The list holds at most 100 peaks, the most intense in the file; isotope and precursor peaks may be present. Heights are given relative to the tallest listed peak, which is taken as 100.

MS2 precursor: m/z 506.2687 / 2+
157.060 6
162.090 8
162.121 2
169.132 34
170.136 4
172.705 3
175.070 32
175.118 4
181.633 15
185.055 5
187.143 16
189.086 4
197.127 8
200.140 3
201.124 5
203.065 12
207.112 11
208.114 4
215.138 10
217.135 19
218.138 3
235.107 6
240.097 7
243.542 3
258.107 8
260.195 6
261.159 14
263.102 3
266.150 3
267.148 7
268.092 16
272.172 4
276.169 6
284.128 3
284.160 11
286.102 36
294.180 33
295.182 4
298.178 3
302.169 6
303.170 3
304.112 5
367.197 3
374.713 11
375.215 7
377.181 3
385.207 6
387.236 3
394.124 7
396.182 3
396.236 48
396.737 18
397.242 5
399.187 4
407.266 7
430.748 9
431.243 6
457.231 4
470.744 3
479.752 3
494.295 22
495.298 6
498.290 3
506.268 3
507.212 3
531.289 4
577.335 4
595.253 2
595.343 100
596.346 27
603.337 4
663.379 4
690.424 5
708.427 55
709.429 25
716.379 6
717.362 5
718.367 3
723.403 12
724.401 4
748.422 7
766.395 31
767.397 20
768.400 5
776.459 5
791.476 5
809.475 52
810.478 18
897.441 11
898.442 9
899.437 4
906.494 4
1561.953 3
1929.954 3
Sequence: DSTLTSIFK [almost certain, 99%]
Mods: none; Precursor error: -5.5 ppm; Intensity explained: 59%; Backbone bonds with an ion: 6 of 8; Source protein: Endonuclease NBR9 (NBR9, Q08954); Protein positions: 222-230; Residues the ladder does not order: D1-S2, F8-K9
Marked peaks: a2 = 175.070, b2-H2O = 185.055, int(TL-CO) = 187.143, int(ST) = 189.086, int(TL-H2O) = 197.127, int(SI) = 201.124, b2 = 203.065, int(TL) = 215.138, int(IF) = 261.159, y2-H2O = 276.169, int(STL-H2O) = 284.160, b3-H2O = 286.102, y2 = 294.180, y2+i = 295.182, y5²⁺ = 298.178, int(STL) = 302.169, b3 = 304.112, y7-H2O²⁺ = 396.236, y7-H2O²⁺+i = 396.737, y7-H2O²⁺+2i = 397.242, b4-H2O = 399.187, y3 = 407.266, y4 = 494.295, y4+i = 495.298, precursor²⁺ = 506.268, y5-H2O = 577.335, y5 = 595.343, y5+i = 596.346, y6 = 708.427, y6+i = 709.429, y7 = 809.475, y7+i = 810.478

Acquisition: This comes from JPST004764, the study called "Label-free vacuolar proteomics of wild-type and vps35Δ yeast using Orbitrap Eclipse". Sample source (organism): Saccharomyces cerevisiae. The sample: strain: BY4741; material: isolated vacuoles; genotype: vps35 deletion; time: stationary phase. The peptides result from digestion with trypsin. Run on Orbitrap Eclipse, fragmented with HCD.